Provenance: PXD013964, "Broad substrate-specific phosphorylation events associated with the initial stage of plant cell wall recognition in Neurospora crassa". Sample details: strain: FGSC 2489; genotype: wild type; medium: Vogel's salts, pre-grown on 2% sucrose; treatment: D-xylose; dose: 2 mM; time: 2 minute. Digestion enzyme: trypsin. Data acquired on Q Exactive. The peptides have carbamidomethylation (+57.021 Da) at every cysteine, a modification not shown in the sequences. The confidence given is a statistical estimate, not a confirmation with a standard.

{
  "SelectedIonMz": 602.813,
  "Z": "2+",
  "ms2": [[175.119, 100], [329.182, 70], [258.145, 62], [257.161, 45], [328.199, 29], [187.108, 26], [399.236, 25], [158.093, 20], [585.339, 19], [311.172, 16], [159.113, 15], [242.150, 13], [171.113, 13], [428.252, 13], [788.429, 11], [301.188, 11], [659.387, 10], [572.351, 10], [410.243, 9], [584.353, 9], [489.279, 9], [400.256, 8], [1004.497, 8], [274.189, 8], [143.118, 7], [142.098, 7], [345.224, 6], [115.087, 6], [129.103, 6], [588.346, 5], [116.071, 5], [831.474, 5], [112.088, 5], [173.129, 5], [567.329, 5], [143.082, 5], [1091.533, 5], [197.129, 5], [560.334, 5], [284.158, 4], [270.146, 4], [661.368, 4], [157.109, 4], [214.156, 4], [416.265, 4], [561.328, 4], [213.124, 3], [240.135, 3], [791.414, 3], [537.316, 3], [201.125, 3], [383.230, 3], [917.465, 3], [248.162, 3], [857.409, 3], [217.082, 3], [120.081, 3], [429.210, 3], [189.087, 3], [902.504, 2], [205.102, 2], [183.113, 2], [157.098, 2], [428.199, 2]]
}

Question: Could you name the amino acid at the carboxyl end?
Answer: It is arginine (R).

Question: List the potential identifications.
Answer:
1. LSSEEAVNTVR	very high, 99%

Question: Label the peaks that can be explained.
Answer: 112.088 (R-NH3 immonium), 157.109 (y1-H2O), 158.093 (y1-NH3), 173.129 (a2), 175.119 (y1), 183.113 (b2-H2O), 201.125 (b2), 257.161 (y2-NH3), 270.146 (b3-H2O), 274.189 (y2), 489.279 (y4), 588.346 (y5), 659.387 (y6), 788.429 (y7), 917.465 (y8), 1004.497 (y9), 1091.533 (y10)

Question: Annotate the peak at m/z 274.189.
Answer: At m/z 274.189: y2, corresponding to the last 2 residues (VR), charge 1+.

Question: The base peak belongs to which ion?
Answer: For m/z 175.119, the assignment is y1: the last residue (R), charge 1+.

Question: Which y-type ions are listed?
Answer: y1, y2, y4, y5, y6, y7, y8, y9 and y10.

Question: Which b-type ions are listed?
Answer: b2.